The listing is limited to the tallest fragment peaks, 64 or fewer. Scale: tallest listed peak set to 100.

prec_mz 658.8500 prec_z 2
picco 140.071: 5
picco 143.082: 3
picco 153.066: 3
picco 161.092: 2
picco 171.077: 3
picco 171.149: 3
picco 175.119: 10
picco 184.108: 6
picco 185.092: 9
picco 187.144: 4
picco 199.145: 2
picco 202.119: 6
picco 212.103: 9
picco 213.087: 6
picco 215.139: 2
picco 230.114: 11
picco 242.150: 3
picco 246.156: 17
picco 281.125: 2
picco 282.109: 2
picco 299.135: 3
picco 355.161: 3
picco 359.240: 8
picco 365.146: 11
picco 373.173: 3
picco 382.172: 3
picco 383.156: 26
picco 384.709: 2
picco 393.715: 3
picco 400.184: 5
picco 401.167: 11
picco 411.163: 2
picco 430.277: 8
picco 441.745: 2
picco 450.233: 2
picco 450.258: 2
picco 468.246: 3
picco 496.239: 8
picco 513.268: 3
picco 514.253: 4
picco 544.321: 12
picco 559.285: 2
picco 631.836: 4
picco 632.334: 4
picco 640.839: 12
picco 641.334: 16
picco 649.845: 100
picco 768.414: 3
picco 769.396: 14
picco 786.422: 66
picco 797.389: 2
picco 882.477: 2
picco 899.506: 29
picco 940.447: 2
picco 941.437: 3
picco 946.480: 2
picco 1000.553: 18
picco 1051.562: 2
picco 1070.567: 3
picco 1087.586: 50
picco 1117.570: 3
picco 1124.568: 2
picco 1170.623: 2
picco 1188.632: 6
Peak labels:
175.119	y1
246.156	y2
359.240	y3
430.277	y4
544.321	y5
786.422	y7
393.715	y7²⁺
899.506	y8
450.258	y8²⁺
1000.553	y9
1087.586	y10
1188.632	y11
230.114	b2
769.396	y7-NH3
882.477	y8-NH3
441.745	y8-NH3²⁺
1070.567	y10-NH3
1170.623	y11-H2O
212.103	b2-H2O
213.087	b2-NH3
299.135	b3-H2O
400.184	b4-H2O
401.167	b4-NH3
513.268	b5-H2O
514.253	b5-NH3
940.447	b9-H2O
941.437	b9-NH3
1124.568	b11-H2O
202.119	a2
649.845	precursor-H2O²⁺
187.144	int TL-CO
215.139	int TL
242.150	int LQ
Best match: QTSTLQNNAIAR [99%]
Theoretical neutral mass: 1315.6844 Da | Error: +0.8 ppm | Share of listed intensity explained: 73% | Residues whose order the peaks leave open: Q6-N7

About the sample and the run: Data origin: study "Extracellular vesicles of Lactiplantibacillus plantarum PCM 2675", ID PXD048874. EVs from cells on MRS agar by differential centrifugation; 20 µg protein in SDS Tris buffer, sonicated, TCA precipitated, Trypsin/Lys-C digested; nanoLC (UltiMate 3000) with Q Exactive HF, data-dependent MS/MS. Sample details: organism: Lactiplantibacillus plantarum; strain: PCM 2675; material: extracellular vesicles; medium: MRS agar. The protease here was trypsin. Note that the instrument was Q Exactive HF.